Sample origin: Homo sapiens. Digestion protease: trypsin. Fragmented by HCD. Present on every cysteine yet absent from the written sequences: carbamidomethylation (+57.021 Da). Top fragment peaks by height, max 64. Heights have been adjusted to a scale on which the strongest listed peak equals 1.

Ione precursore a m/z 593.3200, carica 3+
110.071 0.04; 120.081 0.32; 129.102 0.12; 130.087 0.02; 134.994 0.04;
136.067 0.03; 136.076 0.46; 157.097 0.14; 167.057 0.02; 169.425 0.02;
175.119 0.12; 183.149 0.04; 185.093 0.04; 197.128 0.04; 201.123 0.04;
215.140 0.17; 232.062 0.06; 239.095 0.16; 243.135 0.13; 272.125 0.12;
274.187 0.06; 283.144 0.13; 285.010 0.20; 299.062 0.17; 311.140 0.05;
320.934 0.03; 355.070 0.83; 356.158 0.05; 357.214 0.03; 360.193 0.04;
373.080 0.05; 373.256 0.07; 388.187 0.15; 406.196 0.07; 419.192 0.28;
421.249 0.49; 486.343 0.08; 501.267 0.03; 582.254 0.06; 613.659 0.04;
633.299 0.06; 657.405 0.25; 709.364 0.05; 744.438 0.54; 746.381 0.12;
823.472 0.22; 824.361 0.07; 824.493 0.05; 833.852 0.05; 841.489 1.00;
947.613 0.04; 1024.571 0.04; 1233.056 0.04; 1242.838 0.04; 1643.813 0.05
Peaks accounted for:
  175.119 y1
  274.187 y2
  373.256 y3
  486.343 y4
  657.405 y6
  744.438 y7
  841.489 y8
  421.249 y8²⁺
  243.135 b2
  406.196 b3
  709.364 b6
  823.472 y8-H2O
  388.187 b3-H2O
  215.140 a2
  129.102 int. GV-CO
  157.097 int. GV
  185.093 int. PS
  272.125 int. GVD
  283.144 int. YF-CO
  311.140 int. YF
  356.158 int. PSGN
  419.192 int. FGVD
  120.081 F immonium
  136.076 Y immonium
Top candidate: ELYFGVDLPSGNLVVR - high
Chemical formula: C82H128N20O24
Matched intensity: 67%
Cleavages seen: 10 of 15
From protein: Protocadherin alpha-C1 (PCDHAC1, Q9H158)
Protein positions: 63-78
Order not shown by the fragments: E1-L2, F4-V6, D7-L8, G11-N12